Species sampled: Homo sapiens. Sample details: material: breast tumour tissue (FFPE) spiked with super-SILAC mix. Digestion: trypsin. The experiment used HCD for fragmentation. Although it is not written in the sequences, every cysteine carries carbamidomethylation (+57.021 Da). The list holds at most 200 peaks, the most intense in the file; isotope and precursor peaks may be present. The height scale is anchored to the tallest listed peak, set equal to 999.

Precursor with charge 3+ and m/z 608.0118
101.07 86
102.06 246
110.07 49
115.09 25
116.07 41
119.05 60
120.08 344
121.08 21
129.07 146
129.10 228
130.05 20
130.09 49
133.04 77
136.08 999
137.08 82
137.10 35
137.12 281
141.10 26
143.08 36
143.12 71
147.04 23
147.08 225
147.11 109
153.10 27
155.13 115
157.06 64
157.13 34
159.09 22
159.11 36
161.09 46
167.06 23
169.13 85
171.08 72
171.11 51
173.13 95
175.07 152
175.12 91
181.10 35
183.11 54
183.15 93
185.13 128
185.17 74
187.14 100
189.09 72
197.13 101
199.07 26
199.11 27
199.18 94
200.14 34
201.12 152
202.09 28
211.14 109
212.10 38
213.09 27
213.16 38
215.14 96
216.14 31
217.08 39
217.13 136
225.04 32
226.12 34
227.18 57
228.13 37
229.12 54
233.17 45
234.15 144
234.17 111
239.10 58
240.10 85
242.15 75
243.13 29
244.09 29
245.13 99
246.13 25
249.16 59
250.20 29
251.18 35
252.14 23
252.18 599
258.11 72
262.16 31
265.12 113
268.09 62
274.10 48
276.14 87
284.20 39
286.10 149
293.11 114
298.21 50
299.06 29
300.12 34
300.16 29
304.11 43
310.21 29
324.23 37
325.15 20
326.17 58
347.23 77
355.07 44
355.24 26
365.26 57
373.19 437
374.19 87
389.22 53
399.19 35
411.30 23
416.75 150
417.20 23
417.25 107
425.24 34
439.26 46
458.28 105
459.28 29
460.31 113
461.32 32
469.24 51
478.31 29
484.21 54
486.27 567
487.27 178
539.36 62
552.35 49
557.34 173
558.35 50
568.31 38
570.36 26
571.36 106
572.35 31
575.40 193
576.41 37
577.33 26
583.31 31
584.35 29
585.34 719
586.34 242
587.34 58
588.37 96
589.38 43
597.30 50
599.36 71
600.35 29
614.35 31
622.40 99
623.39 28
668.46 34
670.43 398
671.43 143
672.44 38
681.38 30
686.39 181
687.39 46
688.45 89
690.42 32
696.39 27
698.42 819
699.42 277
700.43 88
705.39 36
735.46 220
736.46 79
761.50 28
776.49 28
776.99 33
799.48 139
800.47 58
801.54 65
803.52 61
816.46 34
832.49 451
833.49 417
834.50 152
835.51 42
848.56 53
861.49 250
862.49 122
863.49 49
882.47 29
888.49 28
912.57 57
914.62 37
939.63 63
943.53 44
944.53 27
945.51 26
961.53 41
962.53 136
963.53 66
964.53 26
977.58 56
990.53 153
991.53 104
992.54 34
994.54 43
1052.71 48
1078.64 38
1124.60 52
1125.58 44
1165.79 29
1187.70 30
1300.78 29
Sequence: RLSEVIYEPFQLLSK, probability 99%
Monoisotopic mass: 1821.0036 Da
Bond coverage: 10 of 14
Protein: Testis-expressed protein 2 (TEX2, Q8IWB9)
Species: Homo sapiens
Order not shown by the fragments: R1-E4, P9-F10
Identified fragments:
m/z 101.07: Q immonium
m/z 102.06: E immonium
m/z 120.08: F immonium
m/z 121.08: F immonium iso1
m/z 129.10: y1-H2O
m/z 130.09: y1-NH3
m/z 136.08: Y immonium
m/z 137.08: Y immonium iso1
m/z 147.11: y1
m/z 173.13: internal LS-CO
m/z 183.11: internal LS-H2O
m/z 185.17: internal VI-CO
m/z 189.09: internal SE-CO
m/z 199.07: internal SE-H2O
m/z 199.18: internal LL-CO
m/z 201.12: internal LS
m/z 213.16: internal VI
m/z 216.14: y2-H2O
m/z 217.08: internal SE
m/z 217.13: internal PF-CO
m/z 227.18: internal LL
m/z 229.12: internal EV
m/z 234.15: y2
m/z 242.15: internal QL
m/z 245.13: internal PF
m/z 246.13: internal PF iso1
m/z 252.18: b2-H2O
m/z 265.12: internal YE-CO
m/z 276.14: internal FQ
m/z 293.11: internal YE
m/z 347.23: y3
m/z 355.24: internal QLL
m/z 373.19: internal PFQ
m/z 374.19: internal PFQ iso1
m/z 389.22: internal FQL
m/z 416.75: y7++
m/z 417.25: y7++ iso1
m/z 458.28: a4
m/z 459.28: a4 iso1
m/z 460.31: y4
m/z 461.32: y4 iso1
m/z 469.24: b4-NH3
m/z 486.27: b4
m/z 487.27: b4 iso1
m/z 557.34: a5
m/z 558.35: a5 iso1
m/z 568.31: b5-NH3
m/z 570.36: y5-H2O
m/z 585.34: b5
m/z 586.34: b5 iso1
m/z 587.34: b5 iso2
m/z 588.37: y5
m/z 589.38: y5 iso1
m/z 670.43: a6
m/z 671.43: a6 iso1
m/z 672.44: a6 iso2
m/z 686.39: internal PFQLLS
m/z 687.39: internal PFQLLS iso1
m/z 698.42: b6
m/z 699.42: b6 iso1
m/z 700.43: b6 iso2
m/z 832.49: y7
m/z 833.49: a7
m/z 834.50: a7 iso1
m/z 861.49: b7
m/z 862.49: b7 iso1
m/z 863.49: b7 iso2
m/z 943.53: y8-H2O
m/z 944.53: y8-H2O iso1
m/z 961.53: y8
m/z 962.53: a8
m/z 963.53: a8 iso1
m/z 990.53: b8
m/z 991.53: b8 iso1
m/z 992.54: b8 iso2
m/z 1124.60: y9